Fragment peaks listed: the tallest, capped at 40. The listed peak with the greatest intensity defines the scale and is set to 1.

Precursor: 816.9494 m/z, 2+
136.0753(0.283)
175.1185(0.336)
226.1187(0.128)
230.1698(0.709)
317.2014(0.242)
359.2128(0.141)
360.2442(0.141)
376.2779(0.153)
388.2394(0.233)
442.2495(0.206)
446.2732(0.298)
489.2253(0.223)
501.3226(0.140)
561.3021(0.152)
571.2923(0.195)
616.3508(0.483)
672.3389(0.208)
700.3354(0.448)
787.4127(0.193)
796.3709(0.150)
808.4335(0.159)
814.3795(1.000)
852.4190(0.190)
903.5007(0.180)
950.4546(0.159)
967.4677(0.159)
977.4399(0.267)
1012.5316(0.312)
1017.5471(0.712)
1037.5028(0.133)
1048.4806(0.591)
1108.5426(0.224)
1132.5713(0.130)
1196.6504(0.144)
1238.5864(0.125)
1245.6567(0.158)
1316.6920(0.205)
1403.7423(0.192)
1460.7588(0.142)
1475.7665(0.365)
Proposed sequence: [TMT6plex]-SALDNGPQIAYVR
Match confidence: 99%
Mods: a TMT 6/10/11-plex tag on the N-terminus; Formula: C69[13C]4H118N19[15N]O22; Theoretical neutral mass: 1631.8834 Da; Error: +0.5 ppm; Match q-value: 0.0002; Source protein: E3 ubiquitin-protein ligase (ITCH, A0A8C0QEV6); Precursor neutral mass: 1631.884 Da; Order not fixed by the main ion series: P7-Q8, I9-A10, Y11-V12
Labelled peaks: 136.08 is imm. Y; 175.12 is y1; 230.17 is whole tag; 317.20 is b1; 360.24 is a2; 388.24 is b2; 501.32 is b3; 616.35 is b4; 787.41 is b6; 808.43 is prec-NH3++; 903.50 is y8; 1012.53 is b8; 1017.55 is y9; 1132.57 is y10; 1196.65 is b10; 1245.66 is y11; 1316.69 is y12

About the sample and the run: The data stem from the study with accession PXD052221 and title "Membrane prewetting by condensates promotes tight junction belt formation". Sample from Canis lupus familiaris. Conditions of this sample: strain: MDCK-II. The digestion used trypsin. Data were collected on Orbitrap Fusion Lumos.